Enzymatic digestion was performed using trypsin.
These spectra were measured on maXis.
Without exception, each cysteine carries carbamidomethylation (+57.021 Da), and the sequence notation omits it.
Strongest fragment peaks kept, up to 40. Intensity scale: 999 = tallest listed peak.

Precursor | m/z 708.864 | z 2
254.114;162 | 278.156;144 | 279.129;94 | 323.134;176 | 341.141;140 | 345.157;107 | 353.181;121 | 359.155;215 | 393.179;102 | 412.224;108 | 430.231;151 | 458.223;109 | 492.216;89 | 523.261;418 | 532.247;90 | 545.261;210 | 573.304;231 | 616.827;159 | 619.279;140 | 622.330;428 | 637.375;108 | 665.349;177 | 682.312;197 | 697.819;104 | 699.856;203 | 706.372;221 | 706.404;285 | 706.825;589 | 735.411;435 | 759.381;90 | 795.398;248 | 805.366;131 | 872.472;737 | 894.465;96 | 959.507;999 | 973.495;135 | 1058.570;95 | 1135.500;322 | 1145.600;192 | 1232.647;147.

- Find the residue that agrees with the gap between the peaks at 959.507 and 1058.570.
  A residue mass of 99.068, that of valine (V), matches the observed gap of 99.063.

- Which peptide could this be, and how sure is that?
  SPSSVSHLVSNFR (secure, 99%)

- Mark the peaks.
  y4 = 523.261 | y5 +V = 622.330 | y6 +L = 735.411 | y7 +H = 872.472 | y8 +S = 959.507 | y9 +V = 1058.570 | y10 +S = 1145.600 | y10^2 = 573.304 | y11 +S = 1232.647 | y11^2 = 616.827 | y12^2 +P = 665.349 | b4 = 359.155 | b5 +V = 458.223 | b6 +S = 545.261 | b7 +H = 682.312 | b8 +L = 795.398 | b9 +V = 894.465 | b3-18 = 254.114 | b4-18 = 341.141 | a5 = 430.231 | parent-18^2 = 699.856

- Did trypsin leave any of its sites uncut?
  None present.

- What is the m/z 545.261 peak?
  Identity of m/z 545.261: b6 - the first 6 residues (SPSSVS), charge 1+.

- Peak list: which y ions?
  y4, y5, y6, y7, y8, y9, y10, y11 and y12.

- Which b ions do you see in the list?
  b4, b5, b6, b7, b8 and b9.